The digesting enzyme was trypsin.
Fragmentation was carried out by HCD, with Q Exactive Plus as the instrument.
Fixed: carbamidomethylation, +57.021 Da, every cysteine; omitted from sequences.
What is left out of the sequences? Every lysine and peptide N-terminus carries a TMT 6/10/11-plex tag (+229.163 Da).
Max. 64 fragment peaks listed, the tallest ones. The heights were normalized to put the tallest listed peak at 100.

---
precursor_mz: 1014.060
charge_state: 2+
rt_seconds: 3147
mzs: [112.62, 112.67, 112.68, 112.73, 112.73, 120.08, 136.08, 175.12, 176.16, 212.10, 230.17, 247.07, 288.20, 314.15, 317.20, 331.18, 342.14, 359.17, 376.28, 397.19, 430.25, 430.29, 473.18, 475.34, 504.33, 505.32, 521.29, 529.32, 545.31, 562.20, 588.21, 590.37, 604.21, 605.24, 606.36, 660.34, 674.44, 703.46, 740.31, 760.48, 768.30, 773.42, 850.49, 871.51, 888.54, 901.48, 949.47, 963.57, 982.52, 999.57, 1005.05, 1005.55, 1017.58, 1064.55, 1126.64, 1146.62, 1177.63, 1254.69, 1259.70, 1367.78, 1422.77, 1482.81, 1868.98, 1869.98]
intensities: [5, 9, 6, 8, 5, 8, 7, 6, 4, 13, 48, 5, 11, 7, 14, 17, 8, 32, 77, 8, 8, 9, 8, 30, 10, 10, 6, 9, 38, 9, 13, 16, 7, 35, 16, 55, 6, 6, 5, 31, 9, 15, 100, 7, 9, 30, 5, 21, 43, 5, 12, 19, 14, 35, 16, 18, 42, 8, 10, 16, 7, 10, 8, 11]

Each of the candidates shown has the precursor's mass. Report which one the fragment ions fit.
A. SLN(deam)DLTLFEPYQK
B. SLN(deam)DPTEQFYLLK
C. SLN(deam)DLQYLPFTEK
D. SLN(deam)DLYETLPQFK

C fits best.

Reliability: 99%
Peaks accounted for: immonium F 120.08, immonium Y 136.08, tag ion 230.17, b1 317.20, y1 376.28, b2 430.29, y2 505.32, b3 545.31, y3 606.36, b4 660.34, b5 773.42, y5 850.49, b6 901.48, y6 963.57, prec-H2O(2+) 1005.05, prec-H2O(2+)+i 1005.55, b7 1064.55, y7 1126.64, b8 1177.63, y8 1254.69, y9 1367.78, y10 1482.81